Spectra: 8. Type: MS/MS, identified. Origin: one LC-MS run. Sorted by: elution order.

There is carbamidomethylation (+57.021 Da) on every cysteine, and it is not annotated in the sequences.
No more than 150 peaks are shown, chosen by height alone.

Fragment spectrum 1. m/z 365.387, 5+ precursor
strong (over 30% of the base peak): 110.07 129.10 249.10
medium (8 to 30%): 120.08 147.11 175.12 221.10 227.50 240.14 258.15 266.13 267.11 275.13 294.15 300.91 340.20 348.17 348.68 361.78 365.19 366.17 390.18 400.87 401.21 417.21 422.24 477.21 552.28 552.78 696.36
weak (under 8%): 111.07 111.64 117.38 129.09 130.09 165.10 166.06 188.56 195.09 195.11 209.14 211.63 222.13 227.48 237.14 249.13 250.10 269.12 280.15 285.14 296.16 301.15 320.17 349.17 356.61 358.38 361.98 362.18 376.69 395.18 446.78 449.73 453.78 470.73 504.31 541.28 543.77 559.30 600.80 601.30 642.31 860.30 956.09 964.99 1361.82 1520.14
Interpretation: EHVEKPGNVHHHFQK (confidence 0.99)
Annotated peaks:
  110.07 imm. H
  111.07 imm. H iso1
  120.08 imm. F
  129.10 y1-H2O
  130.09 y1-NH3
  147.11 y1
  211.63 y3++
  237.14 internal HV
  249.10 b2-H2O
  250.10 b2-H2O iso1
  258.15 y2-NH3
  267.11 b2
  269.12 internal PGN
  275.13 internal HH
  280.15 y4++
  348.17 b3-H2O
  348.68 y5++
  349.17 b3-H2O iso1
  361.78 parent-H2O^5
  361.98 parent-NH3^5
  362.18 parent-NH3^5 iso1
  366.17 internal HVE
  400.87 y10+++
  401.21 y10+++ iso1
  417.21 y6++
  422.24 y3
  477.21 b4-H2O
  543.77 y9-NH3++
  552.28 y9++
  552.78 y9++ iso1
  559.30 y4
  600.80 y10++
  601.30 y10++ iso1
  642.31 internal PGNVHH
  696.36 y5

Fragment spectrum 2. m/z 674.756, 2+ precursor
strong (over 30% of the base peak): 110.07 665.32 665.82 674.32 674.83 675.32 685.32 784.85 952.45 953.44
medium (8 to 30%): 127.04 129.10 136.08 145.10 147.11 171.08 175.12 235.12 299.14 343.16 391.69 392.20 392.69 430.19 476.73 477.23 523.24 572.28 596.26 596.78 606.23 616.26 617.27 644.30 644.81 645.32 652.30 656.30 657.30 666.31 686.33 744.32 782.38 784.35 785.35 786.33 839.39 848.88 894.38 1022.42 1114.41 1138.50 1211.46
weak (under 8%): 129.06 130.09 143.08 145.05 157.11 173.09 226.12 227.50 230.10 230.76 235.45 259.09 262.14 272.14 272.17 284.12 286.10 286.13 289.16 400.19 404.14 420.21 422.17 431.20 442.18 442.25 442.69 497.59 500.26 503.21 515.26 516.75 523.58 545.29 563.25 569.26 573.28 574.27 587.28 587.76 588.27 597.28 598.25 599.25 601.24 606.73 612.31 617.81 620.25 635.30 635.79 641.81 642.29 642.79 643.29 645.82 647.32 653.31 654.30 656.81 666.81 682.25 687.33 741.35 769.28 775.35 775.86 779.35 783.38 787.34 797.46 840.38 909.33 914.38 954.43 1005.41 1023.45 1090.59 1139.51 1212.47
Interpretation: HPCNASMECDK (confidence 0.90)
Annotated peaks:
  110.07 imm. H
  129.10 y1-H2O
  130.09 y1-NH3
  147.11 y1
  235.12 b2
  262.14 y2
  422.17 y3
  606.23 y10++
  606.73 y10++ iso1
  682.25 y5
  769.28 y6
  909.33 b8-H2O

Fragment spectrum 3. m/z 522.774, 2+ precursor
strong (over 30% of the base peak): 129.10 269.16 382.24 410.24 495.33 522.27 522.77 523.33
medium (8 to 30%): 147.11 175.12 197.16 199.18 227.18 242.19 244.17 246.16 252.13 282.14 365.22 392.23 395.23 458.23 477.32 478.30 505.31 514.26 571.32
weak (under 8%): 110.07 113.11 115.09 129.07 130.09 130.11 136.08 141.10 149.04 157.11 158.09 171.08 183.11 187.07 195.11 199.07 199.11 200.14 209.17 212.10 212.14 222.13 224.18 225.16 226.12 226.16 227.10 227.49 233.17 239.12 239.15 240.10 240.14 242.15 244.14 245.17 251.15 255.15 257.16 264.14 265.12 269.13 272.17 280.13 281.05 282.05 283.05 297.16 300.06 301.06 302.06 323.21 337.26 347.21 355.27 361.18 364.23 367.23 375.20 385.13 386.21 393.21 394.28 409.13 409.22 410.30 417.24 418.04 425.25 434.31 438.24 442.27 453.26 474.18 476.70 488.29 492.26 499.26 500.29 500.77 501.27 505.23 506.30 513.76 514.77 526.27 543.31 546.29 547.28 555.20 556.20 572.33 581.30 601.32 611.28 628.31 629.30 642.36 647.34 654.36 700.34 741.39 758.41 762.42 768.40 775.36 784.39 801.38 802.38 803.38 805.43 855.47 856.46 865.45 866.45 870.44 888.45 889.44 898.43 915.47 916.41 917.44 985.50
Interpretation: RINDEIER (confidence 0.90)
Annotated peaks:
  157.11 y1-H2O
  158.09 y1-NH3
  175.12 y1
  417.24 y3
  499.26 b4
  513.76 parent-H2O++
  514.26 parent-NH3++
  514.77 parent-NH3++ iso1
  522.77 parent++
  546.29 y4
  611.28 b5-NH3
  628.31 b5
  741.39 b6
  775.36 y6

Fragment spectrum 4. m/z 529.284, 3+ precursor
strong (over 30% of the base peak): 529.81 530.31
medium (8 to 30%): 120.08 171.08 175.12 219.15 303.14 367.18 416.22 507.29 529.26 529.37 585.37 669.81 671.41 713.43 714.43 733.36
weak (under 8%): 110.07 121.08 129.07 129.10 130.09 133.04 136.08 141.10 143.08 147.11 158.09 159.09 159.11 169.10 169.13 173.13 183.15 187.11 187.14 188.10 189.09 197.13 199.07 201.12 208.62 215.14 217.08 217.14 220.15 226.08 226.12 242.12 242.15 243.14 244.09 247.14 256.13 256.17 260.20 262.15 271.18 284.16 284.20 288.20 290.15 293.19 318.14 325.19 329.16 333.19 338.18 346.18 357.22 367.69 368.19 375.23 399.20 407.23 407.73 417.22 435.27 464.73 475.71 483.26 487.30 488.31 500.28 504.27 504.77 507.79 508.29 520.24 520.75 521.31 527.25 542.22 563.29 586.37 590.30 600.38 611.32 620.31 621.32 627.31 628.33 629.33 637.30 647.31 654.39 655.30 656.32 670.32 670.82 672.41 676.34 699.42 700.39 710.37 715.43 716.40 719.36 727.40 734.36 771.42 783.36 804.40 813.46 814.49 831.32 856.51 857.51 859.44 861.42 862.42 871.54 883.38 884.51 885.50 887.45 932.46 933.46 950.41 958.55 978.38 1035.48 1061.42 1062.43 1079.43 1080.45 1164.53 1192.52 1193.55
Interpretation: KELEQVCNPIISR (confidence 0.90)
Annotated peaks:
  133.04 imm. C(cam)
  158.09 y1-NH3
  175.12 y1
  262.15 y2
  293.19 y5++
  357.22 y3-H2O
  375.23 y3
  488.31 y4
  500.28 b4
  585.37 y5
  586.37 y5 iso1
  628.33 b5
  629.33 b5 iso1
  699.42 y6
  710.37 b6-NH3
  727.40 b6
  859.44 y7

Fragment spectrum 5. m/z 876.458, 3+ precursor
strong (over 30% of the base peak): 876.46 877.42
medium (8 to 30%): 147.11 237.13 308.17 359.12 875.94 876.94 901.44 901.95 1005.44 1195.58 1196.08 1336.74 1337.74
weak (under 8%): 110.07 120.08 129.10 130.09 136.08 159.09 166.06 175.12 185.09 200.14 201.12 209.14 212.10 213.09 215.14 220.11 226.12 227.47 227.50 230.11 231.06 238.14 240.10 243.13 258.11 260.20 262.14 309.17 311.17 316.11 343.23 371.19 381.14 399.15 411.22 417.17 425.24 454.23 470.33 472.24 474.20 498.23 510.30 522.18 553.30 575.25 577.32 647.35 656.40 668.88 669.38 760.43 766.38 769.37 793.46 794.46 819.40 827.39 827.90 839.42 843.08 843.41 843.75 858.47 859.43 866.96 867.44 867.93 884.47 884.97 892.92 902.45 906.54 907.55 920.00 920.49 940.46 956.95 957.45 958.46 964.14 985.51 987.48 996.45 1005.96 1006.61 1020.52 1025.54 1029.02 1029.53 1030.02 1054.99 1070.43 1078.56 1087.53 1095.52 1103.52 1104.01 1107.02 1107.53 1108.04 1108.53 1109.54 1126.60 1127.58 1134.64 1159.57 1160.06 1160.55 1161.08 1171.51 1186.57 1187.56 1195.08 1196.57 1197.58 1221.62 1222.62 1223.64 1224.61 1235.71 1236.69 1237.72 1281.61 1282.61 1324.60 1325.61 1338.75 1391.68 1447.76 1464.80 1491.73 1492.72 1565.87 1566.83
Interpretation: LEQTVSMATTTQPLTQHLHVTYK (confidence 0.99)
Annotated peaks:
  110.07 imm. H
  129.10 y1-H2O
  130.09 y1-NH3
  136.08 imm. Y
  147.11 y1
  215.14 a2
  243.13 b2
  371.19 b3
  411.22 y3
  454.23 b4-H2O
  472.24 b4
  510.30 y4
  553.30 b5-H2O
  647.35 y5
  668.88 y11++
  669.38 y11++ iso1
  760.43 y6
  884.47 y15++
  884.97 y15++ iso1
  920.00 y16++
  985.51 y17++
  1020.52 y18-NH3++
  1025.54 y8
  1029.02 y18++
  1029.53 y18++ iso1
  1078.56 y19++
  1126.60 y9
  1159.57 b21++
  1336.74 y11
  1337.74 y11 iso1
  1338.75 y11 iso2
  1447.76 y12-NH3
  1464.80 y12
  1565.87 y13

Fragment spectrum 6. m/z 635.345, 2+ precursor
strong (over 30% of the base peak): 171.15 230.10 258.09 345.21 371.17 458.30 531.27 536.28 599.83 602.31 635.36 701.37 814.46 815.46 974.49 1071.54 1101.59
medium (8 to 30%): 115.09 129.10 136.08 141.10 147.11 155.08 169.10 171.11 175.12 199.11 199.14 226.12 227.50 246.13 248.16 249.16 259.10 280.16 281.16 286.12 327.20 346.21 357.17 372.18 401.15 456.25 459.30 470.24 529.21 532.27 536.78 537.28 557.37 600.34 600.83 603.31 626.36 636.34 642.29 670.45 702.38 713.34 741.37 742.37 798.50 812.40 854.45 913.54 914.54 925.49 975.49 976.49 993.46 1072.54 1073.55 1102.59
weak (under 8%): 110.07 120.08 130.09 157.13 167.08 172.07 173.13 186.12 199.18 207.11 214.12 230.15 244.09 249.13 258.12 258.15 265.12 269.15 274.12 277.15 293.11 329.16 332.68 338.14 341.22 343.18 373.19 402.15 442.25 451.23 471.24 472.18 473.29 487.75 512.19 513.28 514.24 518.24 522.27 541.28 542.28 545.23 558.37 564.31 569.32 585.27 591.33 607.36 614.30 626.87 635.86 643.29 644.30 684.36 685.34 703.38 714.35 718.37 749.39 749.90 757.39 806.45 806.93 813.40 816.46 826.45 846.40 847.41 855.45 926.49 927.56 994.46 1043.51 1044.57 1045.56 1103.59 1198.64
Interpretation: APGMDQLVLPTK (confidence 0.99)
Annotated peaks:
  129.10 y1-H2O
  130.09 y1-NH3
  141.10 a2
  147.11 y1
  169.10 b2
  226.12 b3
  230.15 y2-H2O
  248.16 y2
  286.12 internal PGM
  327.20 y3-H2O
  341.22 internal QLV
  345.21 y3
  346.21 y3 iso1
  401.15 internal PGMD
  402.15 internal PGMD iso1
  456.25 internal DQLV
  458.30 y4
  459.30 y4 iso1
  472.18 b5
  529.21 internal PGMDQ
  557.37 y5
  558.37 y5 iso1
  591.33 y11-NH3++
  599.83 y11++
  642.29 internal PGMDQL
  643.29 internal PGMDQL iso1
  670.45 y6
  685.34 a7
  713.34 b7
  798.50 y7
  812.40 b8
  913.54 y8
  914.54 y8 iso1
  925.49 b9
  926.49 b9 iso1
  1044.57 y9
  1101.59 y10
  1102.59 y10 iso1
  1103.59 y10 iso2
  1198.64 y11

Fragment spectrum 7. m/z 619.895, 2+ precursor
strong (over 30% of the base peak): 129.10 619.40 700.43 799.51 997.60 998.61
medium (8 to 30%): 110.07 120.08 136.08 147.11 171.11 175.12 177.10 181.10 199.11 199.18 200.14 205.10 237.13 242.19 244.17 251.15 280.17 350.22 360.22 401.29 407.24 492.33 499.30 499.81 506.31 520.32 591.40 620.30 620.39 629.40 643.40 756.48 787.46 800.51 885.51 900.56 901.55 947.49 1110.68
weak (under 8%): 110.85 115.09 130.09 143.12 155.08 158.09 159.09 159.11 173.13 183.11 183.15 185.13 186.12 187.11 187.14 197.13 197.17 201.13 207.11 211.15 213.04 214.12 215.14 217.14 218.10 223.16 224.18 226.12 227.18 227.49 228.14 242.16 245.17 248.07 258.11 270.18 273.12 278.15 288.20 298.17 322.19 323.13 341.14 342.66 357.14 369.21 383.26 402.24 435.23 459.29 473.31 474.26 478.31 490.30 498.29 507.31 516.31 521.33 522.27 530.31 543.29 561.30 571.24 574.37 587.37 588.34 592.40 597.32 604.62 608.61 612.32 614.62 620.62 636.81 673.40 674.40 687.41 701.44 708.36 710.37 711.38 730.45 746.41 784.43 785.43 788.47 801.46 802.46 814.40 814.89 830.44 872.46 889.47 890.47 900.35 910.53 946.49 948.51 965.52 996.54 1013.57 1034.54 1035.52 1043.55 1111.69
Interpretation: KLPTVALDLLR (confidence 0.99)
Annotated peaks:
  158.09 y1-NH3
  175.12 y1
  224.18 b2-H2O
  242.19 b2
  270.18 b5++
  280.17 internal PTV-H2O
  288.20 y2
  298.17 internal PTV
  369.21 internal PTVA
  401.29 y3
  490.30 y9-H2O++
  499.30 y9++
  499.81 y9++ iso1
  516.31 y4
  597.32 internal PTVALD
  629.40 y5
  700.43 y6
  701.44 y6 iso1
  799.51 y7
  800.51 y7 iso1
  900.56 y8
  901.55 y8 iso1
  997.60 y9
  998.61 y9 iso1
  1110.68 y10
Looks chimeric with: LPQFGISAPGSDVDINVK (3+), giving y1 147.11, y3 360.22, b5 543.29, y5 588.34, y6 687.41, y9 946.49

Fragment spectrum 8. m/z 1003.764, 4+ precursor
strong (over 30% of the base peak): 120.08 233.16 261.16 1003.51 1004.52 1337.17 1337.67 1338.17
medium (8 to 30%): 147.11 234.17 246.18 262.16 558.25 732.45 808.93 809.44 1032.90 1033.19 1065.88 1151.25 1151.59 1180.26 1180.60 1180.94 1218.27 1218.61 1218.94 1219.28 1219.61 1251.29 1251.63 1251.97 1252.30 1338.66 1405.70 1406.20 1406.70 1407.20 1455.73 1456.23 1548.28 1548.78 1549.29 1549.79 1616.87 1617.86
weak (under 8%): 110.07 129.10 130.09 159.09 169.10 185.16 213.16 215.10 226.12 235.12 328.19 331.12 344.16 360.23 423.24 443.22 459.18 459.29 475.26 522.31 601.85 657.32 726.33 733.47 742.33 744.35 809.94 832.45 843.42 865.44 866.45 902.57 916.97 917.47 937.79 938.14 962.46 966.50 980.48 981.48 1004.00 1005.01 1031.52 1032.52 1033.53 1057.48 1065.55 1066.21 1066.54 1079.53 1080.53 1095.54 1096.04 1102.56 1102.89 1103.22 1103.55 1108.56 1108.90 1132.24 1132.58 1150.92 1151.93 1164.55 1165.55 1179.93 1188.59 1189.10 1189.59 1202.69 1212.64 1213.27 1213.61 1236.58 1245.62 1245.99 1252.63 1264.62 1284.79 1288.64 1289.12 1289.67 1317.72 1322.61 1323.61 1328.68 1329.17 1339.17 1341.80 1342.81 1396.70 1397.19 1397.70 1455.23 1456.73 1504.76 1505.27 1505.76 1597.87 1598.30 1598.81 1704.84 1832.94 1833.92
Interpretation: FLVDSGAQVSVVHPSLWEEVTDGELDTLRPFENVVK (confidence 0.99)
Annotated peaks:
  110.07 imm. H
  120.08 imm. F
  129.10 y1-H2O
  130.09 y1-NH3
  147.11 y1
  159.09 imm. W
  185.16 internal LV-CO
  213.16 internal LV
  215.10 internal VD
  233.16 a2
  234.17 a2 iso1
  235.12 internal HP
  246.18 y2
  261.16 b2
  262.16 b2 iso1
  328.19 internal LVD
  331.12 internal DSGA
  360.23 b3
  459.29 y4
  475.26 b4
  558.25 internal LWEE
  601.85 y10++
  808.93 y14++
  809.44 y14++ iso1
  809.94 y14++ iso2
  832.45 y7
  916.97 y16++
  917.47 b9
  966.50 y17++
  1032.52 y27+++
  1065.55 y28+++
  1065.88 y28+++ iso1
  1066.21 y28+++ iso2
  1066.54 y28+++ iso3
  1095.54 y19++
  1096.04 y19++ iso1
  1150.92 y31+++
  1151.25 y31+++ iso1
  1151.59 y31+++ iso2
  1151.93 y31+++ iso3
  1179.93 y32+++
  1180.26 y32+++ iso1
  1180.60 y32+++ iso2
  1180.94 y32+++ iso3
  1188.59 y20++
  1189.10 y20++ iso1
  1189.59 y20++ iso2
  1202.69 y10
  1218.27 y33+++
  1218.61 y33+++ iso1
  1218.94 y33+++ iso2
  1219.28 y33+++ iso3
  1251.29 y34+++
  1251.63 y34+++ iso1
  1251.97 y34+++ iso2
  1252.30 y34+++ iso3
  1288.64 y22++
  1317.72 y11
  1328.68 y23-NH3++
  1337.17 y23++
  1337.67 y23++ iso1
  1338.17 y23++ iso2
  1338.66 y23++ iso3
  1396.70 b26-H2O++
  1397.19 y24-NH3++
  1397.70 y24-NH3++ iso1
  1405.70 b26++
  1406.20 b26++ iso1
  1406.70 b26++ iso2
  1407.20 b26++ iso3
  1455.23 y25++
  1455.73 y25++ iso1
  1456.23 y25++ iso2
  1456.73 y25++ iso3
  1504.76 y26++
  1505.27 y26++ iso1
  1505.76 y26++ iso2
  1548.28 y27++
  1548.78 y27++ iso1
  1549.29 y27++ iso2
  1549.79 y27++ iso3
  1616.87 y14
  1617.86 y14 iso1
  1832.94 y16

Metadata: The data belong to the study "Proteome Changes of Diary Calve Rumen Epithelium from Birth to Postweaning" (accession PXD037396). Source organism: Bos taurus. The study follows how the rumen epithelium of dairy calves changes in protein make-up from birth to after weaning. Male Holstein calves were sampled at day 0, 30, 60 and 90 of age, five per age. Their rumen epithelium was profiled by label-free shotgun proteomics. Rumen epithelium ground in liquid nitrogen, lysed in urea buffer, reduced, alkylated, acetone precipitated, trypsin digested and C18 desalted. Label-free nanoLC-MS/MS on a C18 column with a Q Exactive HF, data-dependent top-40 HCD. Protein digestion was performed with trypsin. These are HCD spectra acquired on Q Exactive HF.